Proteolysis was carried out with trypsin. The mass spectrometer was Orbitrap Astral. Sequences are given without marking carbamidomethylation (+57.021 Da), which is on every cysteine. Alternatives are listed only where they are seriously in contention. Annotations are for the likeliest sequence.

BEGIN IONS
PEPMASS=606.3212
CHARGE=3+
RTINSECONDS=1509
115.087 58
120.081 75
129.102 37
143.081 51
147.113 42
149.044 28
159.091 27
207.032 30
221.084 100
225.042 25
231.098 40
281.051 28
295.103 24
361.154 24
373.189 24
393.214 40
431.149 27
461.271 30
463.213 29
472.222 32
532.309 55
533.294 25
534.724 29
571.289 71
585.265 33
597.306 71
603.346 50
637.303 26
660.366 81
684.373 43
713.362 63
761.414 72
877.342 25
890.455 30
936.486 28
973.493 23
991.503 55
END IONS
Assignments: 147.113 -> y1+; 461.271 -> y5+; 532.309 -> y6+; 603.346 -> y7+; 660.366 -> y8+; 761.414 -> y9+; 890.455 -> y10+; 991.503 -> y11+; 143.081 -> b2+; 713.362 -> b7+; 129.102 -> y1-H2O+; 973.493 -> y11-H2O+; 115.087 -> a2+; 361.154 -> NM[Oxidation]V internal; 472.222 -> PLNM[Oxidation] internal; 571.289 -> PLNM[Oxidation]V internal; 684.373 -> PLNM[Oxidation]VI internal
Best hit: AAPLNM[Oxidation]VITETGAATAAAK
Match confidence: 0.60
Next best: SAPLNMVITETGAATAAAK 0.35
The fragments do not clearly separate these candidates.
Observed mass: 1815.942 Da